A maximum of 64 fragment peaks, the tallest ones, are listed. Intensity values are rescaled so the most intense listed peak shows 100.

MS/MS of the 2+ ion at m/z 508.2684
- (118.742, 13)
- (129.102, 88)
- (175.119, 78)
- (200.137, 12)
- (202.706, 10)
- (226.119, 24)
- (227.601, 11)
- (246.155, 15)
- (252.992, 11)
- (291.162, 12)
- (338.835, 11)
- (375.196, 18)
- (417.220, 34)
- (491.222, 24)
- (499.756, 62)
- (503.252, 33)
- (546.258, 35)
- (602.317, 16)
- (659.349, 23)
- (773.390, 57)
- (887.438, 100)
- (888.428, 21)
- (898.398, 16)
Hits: {"KNNLEAGNR": "99%"}
PTMs: none | Elemental formula: C40H70N16O15 | Precursor mass error: +1.6 ppm | Matched intensity: 57% | Cleavages seen: 6 of 8 | Observed mass: 1014.522 Da | Residues whose order the peaks leave open: A6-N8
Peak labels:
- (118.742, 13) <unassigned>
- (129.102, 88) <unassigned>
- (175.119, 78) <y1>
- (200.137, 12) <unassigned>
- (202.706, 10) <unassigned>
- (226.119, 24) <b2-NH3>
- (227.601, 11) <unassigned>
- (246.155, 15) <unassigned>
- (252.992, 11) <unassigned>
- (291.162, 12) <unassigned>
- (338.835, 11) <unassigned>
- (375.196, 18) <unassigned>
- (417.220, 34) <y4>
- (491.222, 24) <unassigned>
- (499.756, 62) <precursor-NH3^2>
- (503.252, 33) <unassigned>
- (546.258, 35) <y5>
- (602.317, 16) <unassigned>
- (659.349, 23) <y6>
- (773.390, 57) <y7>
- (887.438, 100) <y8>
- (888.428, 21) <unassigned>
- (898.398, 16) <unassigned>

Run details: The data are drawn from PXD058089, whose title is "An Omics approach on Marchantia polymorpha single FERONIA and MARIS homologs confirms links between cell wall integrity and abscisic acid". Taxonomy: Marchantia polymorpha. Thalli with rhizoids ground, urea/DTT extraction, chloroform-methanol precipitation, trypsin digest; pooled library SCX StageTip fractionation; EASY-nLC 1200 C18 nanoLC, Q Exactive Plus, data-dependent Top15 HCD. Conditions of this sample: run type: fraction series; material: thallus with rhizoids; pooled conditions: Tak-1, Tak-2, Mpfer-1, Mpmri-1; extract: strong cation exchange fractionation; fraction: SCX fraction 8. Enzyme: trypsin. MS/MS on Q Exactive Plus, fragmentation by HCD.